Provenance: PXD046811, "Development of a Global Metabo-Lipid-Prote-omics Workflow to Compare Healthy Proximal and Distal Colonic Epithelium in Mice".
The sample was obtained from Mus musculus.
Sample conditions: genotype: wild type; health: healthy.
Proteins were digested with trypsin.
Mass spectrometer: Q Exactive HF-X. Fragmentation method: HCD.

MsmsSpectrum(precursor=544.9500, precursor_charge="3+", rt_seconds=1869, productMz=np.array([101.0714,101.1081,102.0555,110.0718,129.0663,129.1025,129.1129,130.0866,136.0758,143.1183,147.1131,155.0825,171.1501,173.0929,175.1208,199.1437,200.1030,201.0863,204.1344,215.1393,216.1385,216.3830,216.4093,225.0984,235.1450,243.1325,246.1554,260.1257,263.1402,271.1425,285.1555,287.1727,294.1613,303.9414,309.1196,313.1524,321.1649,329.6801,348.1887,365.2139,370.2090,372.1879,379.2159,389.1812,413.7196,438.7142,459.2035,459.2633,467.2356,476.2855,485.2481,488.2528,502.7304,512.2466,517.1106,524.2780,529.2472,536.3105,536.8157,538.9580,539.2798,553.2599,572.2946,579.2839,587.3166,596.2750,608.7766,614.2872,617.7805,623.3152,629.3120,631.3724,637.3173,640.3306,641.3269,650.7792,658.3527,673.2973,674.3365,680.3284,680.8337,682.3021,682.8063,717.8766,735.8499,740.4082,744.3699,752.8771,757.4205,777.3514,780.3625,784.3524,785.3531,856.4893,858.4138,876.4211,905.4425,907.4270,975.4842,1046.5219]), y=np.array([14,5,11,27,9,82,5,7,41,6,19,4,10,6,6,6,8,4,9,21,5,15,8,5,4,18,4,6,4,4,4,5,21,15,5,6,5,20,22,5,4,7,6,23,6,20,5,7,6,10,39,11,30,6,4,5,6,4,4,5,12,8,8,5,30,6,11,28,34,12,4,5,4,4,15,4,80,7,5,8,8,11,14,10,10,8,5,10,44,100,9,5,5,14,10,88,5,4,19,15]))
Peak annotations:
ion	m/z
y1 +K	147.1131
y2 +G	204.1344
y4 +GS	348.1887
y5 +H	485.2481
y6 +E	614.2872
y7 +Y	777.3514
y7^2	389.1812
y8 +V	876.4211
y8^2	438.7142
y9 +V	975.4842
y9^2	488.2528
y10 +A	1046.5219
y12^2 +AQ	623.3152
y15^2 +SAT	752.8771
b3 +KSA	287.1727
b6 +TAQ	587.3166
b6^2	294.1613
b7 +A	658.3527
b7^2	329.6801
b8 +V	757.4205
b8^2	379.2159
b9 +V	856.4893
y1-H2O	129.1025
y1-NH3	130.0866
y5-H2O	467.2356
y6-H2O	596.2750
y8-H2O	858.4138
y11-NH3^2	579.2839
y15-NH3^2	744.3699
b4-H2O	370.2090
b6-H2O^2	285.1555
b7-NH3	641.3269
b7-NH3^2	321.1649
a1	101.1081
precursor-NH3^3	539.2798
int. AT-H2O	155.0825
int. VV-CO	171.1501
int. AT	173.0929
int. VV	199.1437
int. AQ	200.1030
int. VY-CO	235.1450
int. SAT	260.1257
int. VY	263.1402
int. AQA	271.1425
int. ATAQ	372.1879
Imm-Q	101.0714
Imm-E	102.0555
Imm-H	110.0718
Imm-Y	136.0758
Possible peptides:
#1 KSATAQAVVYEHGSGK 99%
Modifications: none; Calculated monoisotopic mass: 1631.8267 Da; Error: +0.9 ppm; Matched intensity: 70%; Protein: Small ribosomal subunit protein uS9m (Mrps9, Q9D7N3); Protein positions: 271-286; Measured neutral mass: 1631.828 Da; Residues whose order the peaks leave open: S2-A3, A5-Q6, G13-S14